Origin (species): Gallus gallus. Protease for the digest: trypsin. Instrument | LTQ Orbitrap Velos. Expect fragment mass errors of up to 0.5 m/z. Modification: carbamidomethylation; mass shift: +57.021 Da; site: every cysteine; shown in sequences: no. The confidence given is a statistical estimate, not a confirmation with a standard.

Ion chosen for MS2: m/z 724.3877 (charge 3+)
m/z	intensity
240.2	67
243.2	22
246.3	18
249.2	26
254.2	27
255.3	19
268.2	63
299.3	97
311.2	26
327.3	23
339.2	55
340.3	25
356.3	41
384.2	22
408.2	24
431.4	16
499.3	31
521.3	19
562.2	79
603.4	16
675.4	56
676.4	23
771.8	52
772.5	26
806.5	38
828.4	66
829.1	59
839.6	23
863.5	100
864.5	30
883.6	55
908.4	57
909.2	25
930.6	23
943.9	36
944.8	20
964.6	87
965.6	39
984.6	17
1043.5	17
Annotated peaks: y4 431.4 | y6 +GD 603.4 | y14++ 771.8 | y15++ +L 828.4 | y16++ +C 908.4 | y17++ +A 943.9 | b18++ 984.6 | y3-H2O 299.3 | b3-H2O 268.2 | b4-H2O 339.2 | b8-H2O 839.6
ID: EGVACLNLLLQTQKGDNLGK
Confidence in the match: good, 90%
Not ruled out: none found
Elemental formula: C92H159N27O31S; Calculated monoisotopic mass: 2170.1416 Da; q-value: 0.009; Protein match: HEAT repeat-containing protein 1 (HEATR1, A0A8V0Y8Z0); Position in protein: 373-392; Protein's organism: Gallus gallus